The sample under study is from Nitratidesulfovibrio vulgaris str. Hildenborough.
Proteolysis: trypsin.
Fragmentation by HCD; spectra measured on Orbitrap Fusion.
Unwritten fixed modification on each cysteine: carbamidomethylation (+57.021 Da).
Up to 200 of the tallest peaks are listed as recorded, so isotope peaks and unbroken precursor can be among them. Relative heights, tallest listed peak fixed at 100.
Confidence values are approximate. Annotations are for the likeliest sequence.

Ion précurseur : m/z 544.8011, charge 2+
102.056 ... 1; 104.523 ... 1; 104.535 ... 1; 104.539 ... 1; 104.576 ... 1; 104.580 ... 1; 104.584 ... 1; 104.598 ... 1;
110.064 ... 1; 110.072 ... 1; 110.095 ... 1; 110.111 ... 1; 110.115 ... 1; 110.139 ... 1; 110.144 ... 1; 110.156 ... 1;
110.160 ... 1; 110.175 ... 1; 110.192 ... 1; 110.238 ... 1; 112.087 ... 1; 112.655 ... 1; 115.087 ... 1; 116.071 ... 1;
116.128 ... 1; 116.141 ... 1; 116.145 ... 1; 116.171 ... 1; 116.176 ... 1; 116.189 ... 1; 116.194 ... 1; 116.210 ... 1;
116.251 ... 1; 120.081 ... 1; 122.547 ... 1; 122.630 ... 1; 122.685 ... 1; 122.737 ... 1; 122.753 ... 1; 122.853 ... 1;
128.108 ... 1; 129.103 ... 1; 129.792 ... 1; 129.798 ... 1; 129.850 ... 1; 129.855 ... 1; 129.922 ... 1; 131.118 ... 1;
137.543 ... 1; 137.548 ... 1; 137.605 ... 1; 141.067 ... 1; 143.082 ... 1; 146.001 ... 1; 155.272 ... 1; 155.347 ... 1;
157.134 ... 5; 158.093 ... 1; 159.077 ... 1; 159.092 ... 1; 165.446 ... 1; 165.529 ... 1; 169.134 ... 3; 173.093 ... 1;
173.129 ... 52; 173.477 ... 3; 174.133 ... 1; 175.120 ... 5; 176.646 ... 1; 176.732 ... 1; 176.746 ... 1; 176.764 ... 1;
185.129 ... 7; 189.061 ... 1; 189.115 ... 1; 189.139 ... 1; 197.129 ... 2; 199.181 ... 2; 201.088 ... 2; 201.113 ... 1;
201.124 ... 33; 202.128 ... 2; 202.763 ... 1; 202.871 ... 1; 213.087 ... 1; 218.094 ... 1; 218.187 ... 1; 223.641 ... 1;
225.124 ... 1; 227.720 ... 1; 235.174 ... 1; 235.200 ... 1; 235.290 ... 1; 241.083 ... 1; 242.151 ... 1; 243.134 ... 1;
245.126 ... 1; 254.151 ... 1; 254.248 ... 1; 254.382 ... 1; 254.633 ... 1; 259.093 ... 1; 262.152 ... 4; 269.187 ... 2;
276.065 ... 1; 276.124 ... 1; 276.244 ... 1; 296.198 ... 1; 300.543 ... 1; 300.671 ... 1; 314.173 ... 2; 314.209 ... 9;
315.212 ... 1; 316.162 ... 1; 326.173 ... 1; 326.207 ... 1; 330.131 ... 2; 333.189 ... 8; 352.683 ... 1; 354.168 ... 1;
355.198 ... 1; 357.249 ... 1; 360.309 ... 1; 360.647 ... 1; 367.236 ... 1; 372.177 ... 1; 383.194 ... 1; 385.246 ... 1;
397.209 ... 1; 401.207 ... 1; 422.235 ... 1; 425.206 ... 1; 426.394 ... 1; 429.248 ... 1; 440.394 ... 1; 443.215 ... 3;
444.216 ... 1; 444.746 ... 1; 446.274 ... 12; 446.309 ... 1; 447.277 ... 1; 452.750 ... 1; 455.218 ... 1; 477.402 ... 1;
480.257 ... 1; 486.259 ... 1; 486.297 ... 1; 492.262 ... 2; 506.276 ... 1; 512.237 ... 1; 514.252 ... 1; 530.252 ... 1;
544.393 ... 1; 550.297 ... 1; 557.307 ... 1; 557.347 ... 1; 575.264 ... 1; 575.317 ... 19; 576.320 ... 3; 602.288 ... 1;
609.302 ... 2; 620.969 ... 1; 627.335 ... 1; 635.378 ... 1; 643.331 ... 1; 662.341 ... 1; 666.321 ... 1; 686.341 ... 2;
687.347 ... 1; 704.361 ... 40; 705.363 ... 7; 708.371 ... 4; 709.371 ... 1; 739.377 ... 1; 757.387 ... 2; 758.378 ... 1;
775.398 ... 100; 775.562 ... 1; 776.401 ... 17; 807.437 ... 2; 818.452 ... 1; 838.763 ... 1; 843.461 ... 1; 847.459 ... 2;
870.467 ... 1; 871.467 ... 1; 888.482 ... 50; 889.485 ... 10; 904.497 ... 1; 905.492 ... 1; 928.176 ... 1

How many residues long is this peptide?
Length: 10 residues.

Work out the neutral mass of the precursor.
Computed: 1087.588 Da. Method: (m/z − 1.00728) × 2.

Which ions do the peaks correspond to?
775.398 = y7; 173.129 = a2; 888.482 = y8; 704.361 = y6; 201.124 = b2; 575.317 = y5; 776.401 = y7 M+1; 446.274 = y4; 889.485 = y8 M+1; 314.209 = b3; 333.189 = y3; 185.129 = internal IA; 705.363 = y6 M+1; 157.134 = internal IA-CO; 175.120 = y1; 262.152 = y2; 576.320 = y5 M+1; 443.215 = internal IAEE; 330.131 = internal AEE; 757.387 = y7-H2O; 201.088 = internal AE; 314.173 = internal IAE; 202.128 = b2 M+1; 316.162 = y3-NH3; 174.133 = a2 M+1; 385.246 = b4; 245.126 = y2-NH3; 870.467 = y8-H2O; 444.746 = y8++; 354.168 = internal EEL-H2O; 296.198 = b3-H2O; 173.093 = internal AE-CO; 447.277 = y4 M+1; 557.307 = y5-H2O; 871.467 = y8-H2O M+1; 259.093 = internal EE; 158.093 = y1-NH3; 159.077 = internal AS; 357.249 = a4; 758.378 = y7-NH3; 429.248 = y4-NH3; 372.177 = internal EEL; 243.134 = internal EL; 315.212 = b3 M+1; 643.331 = b6; 225.124 = internal EL-H2O; 352.683 = y6++; 367.236 = b4-H2O; 141.067 = internal AS-H2O; 241.083 = internal EE-H2O; 112.087 = Imm-R-NH3; 444.216 = internal IAEE M+1; 102.056 = Imm-E; 401.207 = internal ELAS

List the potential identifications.
1) SLIAEELASR, probability 99%